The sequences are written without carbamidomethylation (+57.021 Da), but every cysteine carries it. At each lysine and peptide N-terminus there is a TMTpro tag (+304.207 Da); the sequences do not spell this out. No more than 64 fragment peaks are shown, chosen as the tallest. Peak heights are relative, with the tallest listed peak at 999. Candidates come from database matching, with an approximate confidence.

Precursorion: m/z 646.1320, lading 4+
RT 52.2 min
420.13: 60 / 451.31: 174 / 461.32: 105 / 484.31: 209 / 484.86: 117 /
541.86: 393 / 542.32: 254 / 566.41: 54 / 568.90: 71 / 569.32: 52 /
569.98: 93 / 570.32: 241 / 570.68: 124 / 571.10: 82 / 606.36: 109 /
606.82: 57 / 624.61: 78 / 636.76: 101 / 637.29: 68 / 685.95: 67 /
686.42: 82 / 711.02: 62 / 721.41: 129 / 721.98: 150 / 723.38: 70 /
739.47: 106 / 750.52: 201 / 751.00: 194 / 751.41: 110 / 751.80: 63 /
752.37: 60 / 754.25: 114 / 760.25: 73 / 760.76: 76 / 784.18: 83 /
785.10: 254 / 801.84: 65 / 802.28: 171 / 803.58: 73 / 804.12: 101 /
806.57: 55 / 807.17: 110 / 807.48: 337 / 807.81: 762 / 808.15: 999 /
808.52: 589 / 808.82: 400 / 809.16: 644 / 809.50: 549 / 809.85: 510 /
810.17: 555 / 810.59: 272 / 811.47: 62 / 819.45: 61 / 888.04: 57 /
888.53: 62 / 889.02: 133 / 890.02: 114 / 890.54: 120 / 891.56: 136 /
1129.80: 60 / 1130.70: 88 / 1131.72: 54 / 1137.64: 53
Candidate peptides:
#1 DKDDEAYGKPVK [secure, 99%]
Modified residues: only the fixed ones | Mass error: +3.2 ppm | Share of listed intensity explained: 21% | Cleavages seen: 6 of 11 | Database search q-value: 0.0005 | Observed mass: 2580.499 Da
Assigned peaks:
451.31	y1
568.90	y5 2+
686.42	y7 2+
750.52	y8 2+
808.15	y9 2+
420.13	b1
484.31	b3 2+
541.86	b4 2+
606.36	b5 2+
723.38	b7 2+

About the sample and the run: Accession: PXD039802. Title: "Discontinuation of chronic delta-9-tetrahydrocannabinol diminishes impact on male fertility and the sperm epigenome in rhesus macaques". Biological source: Macaca mulatta. Experimental condition: run type: fraction series; material: seminal fluid; mixed conditions: pre-THC, moderate THC, heavy THC and post-discontinuation samples plus pooled reference. Proteolytic enzyme: trypsin. The experiment used Orbitrap Fusion as its mass spectrometer. The fragment scans are low resolution (about ±0.5 m/z).